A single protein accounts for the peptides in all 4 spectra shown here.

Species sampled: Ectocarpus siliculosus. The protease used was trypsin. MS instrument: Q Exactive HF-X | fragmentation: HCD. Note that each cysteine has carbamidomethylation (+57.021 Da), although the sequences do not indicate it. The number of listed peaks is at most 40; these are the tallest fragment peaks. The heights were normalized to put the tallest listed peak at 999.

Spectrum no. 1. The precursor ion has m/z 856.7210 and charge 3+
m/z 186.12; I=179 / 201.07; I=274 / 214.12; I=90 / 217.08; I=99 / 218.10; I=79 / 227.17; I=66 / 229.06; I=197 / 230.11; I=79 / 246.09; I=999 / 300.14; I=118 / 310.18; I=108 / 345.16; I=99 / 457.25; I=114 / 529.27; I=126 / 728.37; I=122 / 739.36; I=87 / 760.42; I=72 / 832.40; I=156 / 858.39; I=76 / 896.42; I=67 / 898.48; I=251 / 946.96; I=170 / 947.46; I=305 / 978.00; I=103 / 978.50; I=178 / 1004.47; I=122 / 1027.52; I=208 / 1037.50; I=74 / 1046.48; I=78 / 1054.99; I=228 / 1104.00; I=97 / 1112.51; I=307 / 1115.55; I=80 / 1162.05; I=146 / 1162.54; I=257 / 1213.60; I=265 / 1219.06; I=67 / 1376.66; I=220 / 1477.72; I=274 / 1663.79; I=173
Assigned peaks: 310.18 -> y2 +YK | 457.25 -> y3 +F | 728.37 -> y5 +RD | 898.48 -> y7 +GI | 1027.52 -> y8 +E | 1213.60 -> y9 +W | 1376.66 -> y10 +Y | 1477.72 -> y11 +T | 739.36 -> y11++ | 1663.79 -> y12 +W | 832.40 -> y12++ | 896.42 -> y13++ +Q | 946.96 -> y14++ +T | 1004.47 -> y15++ +D | 1054.99 -> y16++ +T | 1112.51 -> y17++ +D | 1162.05 -> y18++ +V | 1219.06 -> y19++ +N | 246.09 -> b2 +MN | 345.16 -> b3 +V | 1046.48 -> y16-NH3++ | 1104.00 -> y17-NH3++ | 229.06 -> b2-NH3 | 218.10 -> a2 | 186.12 -> int NV-CO | 214.12 -> int NV | 217.08 -> int DT | 230.11 -> int TQ | 947.46 -> y14++ isotope
Suggested sequence: MNVDTDTQWTYWEGIRDFYK (high, 99%)

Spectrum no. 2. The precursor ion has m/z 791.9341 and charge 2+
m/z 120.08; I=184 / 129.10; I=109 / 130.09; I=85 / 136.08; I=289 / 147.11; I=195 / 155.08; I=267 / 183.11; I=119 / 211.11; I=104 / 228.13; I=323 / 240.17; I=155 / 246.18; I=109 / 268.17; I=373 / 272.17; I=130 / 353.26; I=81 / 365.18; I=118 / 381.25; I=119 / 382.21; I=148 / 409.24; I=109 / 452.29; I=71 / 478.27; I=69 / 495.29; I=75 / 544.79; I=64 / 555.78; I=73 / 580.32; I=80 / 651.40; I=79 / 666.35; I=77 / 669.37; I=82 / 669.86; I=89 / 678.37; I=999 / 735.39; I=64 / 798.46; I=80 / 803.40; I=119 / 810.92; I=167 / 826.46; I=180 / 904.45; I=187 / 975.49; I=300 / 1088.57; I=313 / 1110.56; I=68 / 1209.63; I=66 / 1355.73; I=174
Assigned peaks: 147.11 -> y1 +K | 246.18 -> y2 +V | 666.35 -> y5 +QEY | 803.40 -> y6 +H | 904.45 -> y7 +T | 975.49 -> y8 +A | 1088.57 -> y9 +L | 544.79 -> y9++ | 1355.73 -> y12 +PGI | 678.37 -> y12++ | 735.39 -> y13++ +N | 228.13 -> b2 +LN | 382.21 -> b4 +PG | 495.29 -> b5 +I | 129.10 -> y1-H2O | 130.09 -> y1-NH3 | 669.37 -> y12-H2O++ | 669.86 -> y12-NH3++ | 211.11 -> b2-NH3 | 365.18 -> b4-NH3 | 478.27 -> b5-NH3 | 155.08 -> int PG | 268.17 -> int PGI | 381.25 -> int PGIL | 452.29 -> int PGILA | 136.08 -> Imm-Y
Suggested sequence: LNPGILATHQEYVK (high, 99%)

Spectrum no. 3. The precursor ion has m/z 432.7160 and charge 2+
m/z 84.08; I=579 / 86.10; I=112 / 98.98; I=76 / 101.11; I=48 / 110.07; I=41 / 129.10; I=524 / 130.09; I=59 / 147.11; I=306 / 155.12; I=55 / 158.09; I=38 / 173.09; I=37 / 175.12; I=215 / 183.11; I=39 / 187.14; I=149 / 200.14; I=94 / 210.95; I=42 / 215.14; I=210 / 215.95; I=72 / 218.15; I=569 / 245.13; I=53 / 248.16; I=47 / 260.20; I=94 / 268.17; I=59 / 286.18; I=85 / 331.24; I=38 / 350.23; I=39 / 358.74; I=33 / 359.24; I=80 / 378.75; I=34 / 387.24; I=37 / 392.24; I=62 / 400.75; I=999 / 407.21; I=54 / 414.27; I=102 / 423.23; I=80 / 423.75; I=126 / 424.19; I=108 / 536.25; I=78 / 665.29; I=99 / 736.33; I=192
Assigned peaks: 175.12 -> y1 +R | 407.21 -> y3 +TM | 536.25 -> y4 +E | 665.29 -> y5 +E | 736.33 -> y6 +A | 200.14 -> b2 +KA | 158.09 -> y1-NH3 | 183.11 -> b2-NH3 | 101.11 -> a1 | 84.08 -> Imm-K-NH3
Suggested sequence: KAEETMR (high, 99%)

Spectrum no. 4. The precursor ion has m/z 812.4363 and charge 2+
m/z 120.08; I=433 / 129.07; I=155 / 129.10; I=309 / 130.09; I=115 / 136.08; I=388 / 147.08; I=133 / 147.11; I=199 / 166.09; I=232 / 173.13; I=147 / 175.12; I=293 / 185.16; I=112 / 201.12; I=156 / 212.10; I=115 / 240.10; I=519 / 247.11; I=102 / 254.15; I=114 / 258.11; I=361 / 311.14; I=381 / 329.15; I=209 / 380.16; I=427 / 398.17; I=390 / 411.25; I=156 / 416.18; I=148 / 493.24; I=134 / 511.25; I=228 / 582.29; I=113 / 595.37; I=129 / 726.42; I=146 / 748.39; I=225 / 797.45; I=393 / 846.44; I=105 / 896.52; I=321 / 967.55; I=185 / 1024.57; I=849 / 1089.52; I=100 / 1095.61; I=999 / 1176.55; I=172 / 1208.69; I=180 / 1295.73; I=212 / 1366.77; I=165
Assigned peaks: 175.12 -> y1 +R | 411.25 -> y3 +HV | 595.37 -> y5 +AL | 726.42 -> y6 +M | 797.45 -> y7 +A | 896.52 -> y8 +V | 967.55 -> y9 +A | 1024.57 -> y10 +G | 1095.61 -> y11 +A | 1208.69 -> y12 +I | 1295.73 -> y13 +S | 1366.77 -> y14 +A | 258.11 -> b2 +EQ | 329.15 -> b3 +A | 416.18 -> b4 +S | 240.10 -> b2-H2O | 311.14 -> b3-H2O | 398.17 -> b4-H2O | 511.25 -> b5-H2O | 582.29 -> b6-H2O | 129.07 -> int AG | 173.13 -> int SI-CO | 201.12 -> int SI
Suggested sequence: EQASIAGAVAMALHVR (high, 99%)

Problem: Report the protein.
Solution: fructose-bisphosphate aldolase (Esi_0138_0072, D7FJY2).

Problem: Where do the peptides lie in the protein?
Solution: EQASIAGAVAMALHVR (35-50), LNPGILATHQEYVK (192-205), MNVDTDTQWTYWEGIRDFYK (243-262), KAEETMR (294-300).

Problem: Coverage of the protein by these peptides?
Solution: 57 of its 320 residues (18%).